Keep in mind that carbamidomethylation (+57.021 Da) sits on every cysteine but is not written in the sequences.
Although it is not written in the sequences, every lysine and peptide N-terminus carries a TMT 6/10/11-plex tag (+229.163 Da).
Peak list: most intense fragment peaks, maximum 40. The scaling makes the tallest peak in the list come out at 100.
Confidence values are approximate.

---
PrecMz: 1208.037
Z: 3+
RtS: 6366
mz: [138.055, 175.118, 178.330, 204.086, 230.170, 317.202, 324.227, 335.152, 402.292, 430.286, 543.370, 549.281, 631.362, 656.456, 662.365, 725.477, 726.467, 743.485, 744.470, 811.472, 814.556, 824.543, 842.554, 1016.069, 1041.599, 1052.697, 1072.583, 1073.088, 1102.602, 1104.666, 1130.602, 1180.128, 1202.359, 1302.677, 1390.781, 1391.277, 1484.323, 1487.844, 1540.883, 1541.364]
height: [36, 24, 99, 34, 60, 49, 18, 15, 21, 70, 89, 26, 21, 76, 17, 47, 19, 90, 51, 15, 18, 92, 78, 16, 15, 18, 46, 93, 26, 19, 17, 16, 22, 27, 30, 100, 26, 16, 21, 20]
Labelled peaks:
175.118 y1 +R
335.152 y2 +C
549.281 y4 +TI
662.365 y5 +I
1102.602 y9
1302.677 y11 +AE
1072.583 y16^2
1390.781 y22^2
317.202 b1 +S
430.286 b2 +I
543.370 b3 +L
656.456 b4 +L
743.485 b5 +S
842.554 b6 +V
1052.697 b8 +PL
725.477 b5-18
824.543 b6-18
402.292 a2
814.556 a6
1202.359 precursor-17^3
324.227 internal-PLL
230.170 tag ion
1073.088 y16^2 isotope
Candidate: SILLSVPLLVVDNKQEIAEAQQLITICR [99%]
PTMs: only the fixed ones
Intensity explained: 66%
Organism: Homo sapiens
Neutral mass: 3621.089 Da
Stretches of unproven order: P7-L8, L9-D12, N13-I17, A18-E19, A20-L23, T25-I26

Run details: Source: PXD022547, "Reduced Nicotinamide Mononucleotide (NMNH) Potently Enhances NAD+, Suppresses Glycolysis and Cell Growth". The sample was sourced from Homo sapiens. Recorded for this sample: material: cultured cells. Digestion was done with trypsin. Acquisition: HCD on Orbitrap Fusion Lumos.